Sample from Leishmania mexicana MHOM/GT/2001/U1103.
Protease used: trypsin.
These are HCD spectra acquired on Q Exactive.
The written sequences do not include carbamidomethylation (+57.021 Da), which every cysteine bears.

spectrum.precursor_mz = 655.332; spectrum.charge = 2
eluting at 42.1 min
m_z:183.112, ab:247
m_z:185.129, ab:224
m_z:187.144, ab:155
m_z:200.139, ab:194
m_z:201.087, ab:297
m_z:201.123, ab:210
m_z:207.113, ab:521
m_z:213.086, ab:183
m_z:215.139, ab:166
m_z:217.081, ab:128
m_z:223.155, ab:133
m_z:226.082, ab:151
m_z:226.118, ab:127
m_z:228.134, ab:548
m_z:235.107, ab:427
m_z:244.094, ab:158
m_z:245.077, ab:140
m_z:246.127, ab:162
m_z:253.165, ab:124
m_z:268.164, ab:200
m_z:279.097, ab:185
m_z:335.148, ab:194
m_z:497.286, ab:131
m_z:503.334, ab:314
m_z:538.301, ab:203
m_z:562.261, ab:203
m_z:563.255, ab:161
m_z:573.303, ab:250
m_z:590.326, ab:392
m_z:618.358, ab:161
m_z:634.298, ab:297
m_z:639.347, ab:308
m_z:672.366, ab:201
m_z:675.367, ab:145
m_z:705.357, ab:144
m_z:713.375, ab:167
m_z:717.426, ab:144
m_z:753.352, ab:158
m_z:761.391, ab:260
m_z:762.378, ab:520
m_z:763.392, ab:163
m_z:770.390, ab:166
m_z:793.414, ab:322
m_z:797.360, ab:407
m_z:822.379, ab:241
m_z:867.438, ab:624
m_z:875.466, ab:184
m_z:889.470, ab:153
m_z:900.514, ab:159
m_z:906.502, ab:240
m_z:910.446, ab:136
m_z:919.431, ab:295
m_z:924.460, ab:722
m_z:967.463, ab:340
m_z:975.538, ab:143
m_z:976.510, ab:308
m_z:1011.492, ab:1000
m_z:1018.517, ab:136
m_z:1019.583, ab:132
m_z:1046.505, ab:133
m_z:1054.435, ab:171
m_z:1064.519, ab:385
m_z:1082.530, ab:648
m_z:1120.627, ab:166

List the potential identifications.
AGVASGPMTSIYR - very high, 99%

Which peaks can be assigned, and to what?
538.301 [y4] | 639.347 [y5 +T] | 770.390 [y6 +M] | 867.438 [y7 +P] | 924.460 [y8 +G] | 1011.492 [y9 +S] | 1082.530 [y10 +A] | 228.134 [b3 +AGV] | 1064.519 [y10-18] | 200.139 [a3]

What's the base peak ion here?
Identity of m/z 1011.492: y9 - the last 9 residues (SGPMTSIYR), charge 1+.

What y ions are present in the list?
y4, y5, y6, y7, y8, y9 and y10.

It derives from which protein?
Adenylate cyclase (LMXM_33_1230, E9B4U6), residues 660 to 672.

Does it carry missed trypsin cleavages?
No site was missed.